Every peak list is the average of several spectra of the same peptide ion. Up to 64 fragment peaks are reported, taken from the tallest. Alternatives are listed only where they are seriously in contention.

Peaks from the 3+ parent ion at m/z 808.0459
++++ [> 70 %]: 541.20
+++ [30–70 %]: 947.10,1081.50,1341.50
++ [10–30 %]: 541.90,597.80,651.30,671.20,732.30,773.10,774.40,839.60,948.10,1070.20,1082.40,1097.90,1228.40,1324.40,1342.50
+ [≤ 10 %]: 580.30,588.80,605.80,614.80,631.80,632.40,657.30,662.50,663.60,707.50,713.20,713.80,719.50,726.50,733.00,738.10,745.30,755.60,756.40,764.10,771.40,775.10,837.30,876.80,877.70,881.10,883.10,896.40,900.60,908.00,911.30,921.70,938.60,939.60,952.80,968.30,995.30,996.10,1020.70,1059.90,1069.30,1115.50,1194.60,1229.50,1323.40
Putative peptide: WIDENSPGDTLIPM[+15.9949]SVAFEER (prob. 90%)
PTMs: oxidation on M14; Matched intensity: 51%; Bond coverage: 8 of 20; Protein: Obg-like ATPase 1 (SPAC27E2.03c, O13998); Residues: 252-272
Identified fragments:
* 541.20 = y(9)(2+)
* 580.30 = y(4)
* 597.80 = y(10)(2+)
* 605.80 = b(11)-H2O(2+)
* 614.80 = b(11)(2+)
* 651.30 = y(5)
* 671.20 = b(12)(2+)
* 732.30 = y(6)-H2O
* 745.30 = b(6)
* 837.30 = y(7)
* 839.60 = y(15)(2+)
* 883.10 = y(16)(2+)
* 921.70 = b(17)(2+)
* 1059.90 = b(19)(2+)
* 1081.50 = y(9)
* 1082.40 = y(9)+i
* 1194.60 = y(10)
* 1228.40 = b(11)
* 1229.50 = b(11)+i
* 1341.50 = b(12)
* 1342.50 = b(12)+i

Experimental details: Sample origin: Schizosaccharomyces pombe. Acquired with CID fragmentation. Low-resolution MS/MS; allow 0.5 m/z on fragment masses.